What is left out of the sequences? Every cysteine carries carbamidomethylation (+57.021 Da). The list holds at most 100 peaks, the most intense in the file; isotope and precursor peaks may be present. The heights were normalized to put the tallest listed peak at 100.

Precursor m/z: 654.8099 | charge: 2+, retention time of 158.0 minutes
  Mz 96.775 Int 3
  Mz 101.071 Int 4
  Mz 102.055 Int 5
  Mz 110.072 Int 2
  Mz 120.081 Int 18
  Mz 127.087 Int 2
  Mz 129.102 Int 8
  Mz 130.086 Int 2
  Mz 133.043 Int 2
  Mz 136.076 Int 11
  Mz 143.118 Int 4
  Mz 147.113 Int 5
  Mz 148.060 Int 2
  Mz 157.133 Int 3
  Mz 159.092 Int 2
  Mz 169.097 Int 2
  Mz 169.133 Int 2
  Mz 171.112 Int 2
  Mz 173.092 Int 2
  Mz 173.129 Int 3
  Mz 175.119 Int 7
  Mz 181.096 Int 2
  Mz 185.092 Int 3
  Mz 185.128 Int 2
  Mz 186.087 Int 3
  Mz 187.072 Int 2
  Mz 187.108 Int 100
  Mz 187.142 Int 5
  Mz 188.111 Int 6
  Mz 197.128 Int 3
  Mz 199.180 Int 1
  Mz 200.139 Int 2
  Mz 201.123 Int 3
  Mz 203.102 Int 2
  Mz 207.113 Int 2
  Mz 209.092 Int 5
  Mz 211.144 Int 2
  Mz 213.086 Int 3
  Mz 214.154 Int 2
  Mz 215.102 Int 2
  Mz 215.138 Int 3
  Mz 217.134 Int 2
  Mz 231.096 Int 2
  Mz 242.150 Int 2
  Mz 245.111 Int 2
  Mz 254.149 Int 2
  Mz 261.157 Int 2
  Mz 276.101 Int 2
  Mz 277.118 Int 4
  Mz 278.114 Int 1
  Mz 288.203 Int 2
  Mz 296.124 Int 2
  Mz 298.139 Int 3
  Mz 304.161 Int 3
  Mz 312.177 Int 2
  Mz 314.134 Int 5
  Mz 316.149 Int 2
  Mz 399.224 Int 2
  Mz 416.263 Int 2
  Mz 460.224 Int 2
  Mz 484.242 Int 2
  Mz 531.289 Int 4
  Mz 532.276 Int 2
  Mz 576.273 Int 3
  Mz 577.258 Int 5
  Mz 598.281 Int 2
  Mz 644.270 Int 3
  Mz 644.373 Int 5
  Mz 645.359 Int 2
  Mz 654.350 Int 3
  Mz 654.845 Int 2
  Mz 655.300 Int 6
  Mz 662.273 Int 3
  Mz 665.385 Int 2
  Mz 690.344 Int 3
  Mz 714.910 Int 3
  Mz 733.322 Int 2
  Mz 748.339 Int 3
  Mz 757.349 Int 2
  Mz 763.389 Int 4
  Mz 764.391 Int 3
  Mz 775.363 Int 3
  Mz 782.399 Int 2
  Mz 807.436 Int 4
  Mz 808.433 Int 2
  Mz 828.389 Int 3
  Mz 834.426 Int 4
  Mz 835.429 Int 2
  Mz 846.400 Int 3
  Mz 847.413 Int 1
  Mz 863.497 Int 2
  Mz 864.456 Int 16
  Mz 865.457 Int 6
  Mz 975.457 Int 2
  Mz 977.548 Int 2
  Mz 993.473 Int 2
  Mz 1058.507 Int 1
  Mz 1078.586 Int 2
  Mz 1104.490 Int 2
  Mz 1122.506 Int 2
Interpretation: LGTDAGM(ox)LAFEPA
Match confidence: almost certain
Explained intensity: 46%
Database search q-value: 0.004
Neutral mass: 1307.605 Da
Peptide ends: one end was not made by the enzyme
Order not shown by the fragments: L1-G2, T3-M7, P12-A13
Explained peaks:
  102.06 immonium E
  120.08 immonium F
  143.12 a2
  157.13 internal LA-28
  169.10 y2-18
  171.11 b2
  185.13 internal LA
  187.07 internal DA
  187.11 y2
  188.11 y2 M+1
  254.15 b3-18
  276.10 internal AGM(ox)
  277.12 internal FE
  298.14 y3-18
  316.15 y3
  598.28 b7-64
  644.27 b7-18
  662.27 b7
  757.35 b8-18
  775.36 b8
  782.40 b9-64
  828.39 b9-18
  846.40 b9
  975.46 b10-18
  993.47 b10
  1058.51 b11-64
  1104.49 b11-18
  1122.51 b11

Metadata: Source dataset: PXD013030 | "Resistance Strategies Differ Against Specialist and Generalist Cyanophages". The protease here was trypsin. Spectra were recorded on Q Exactive using HCD fragmentation.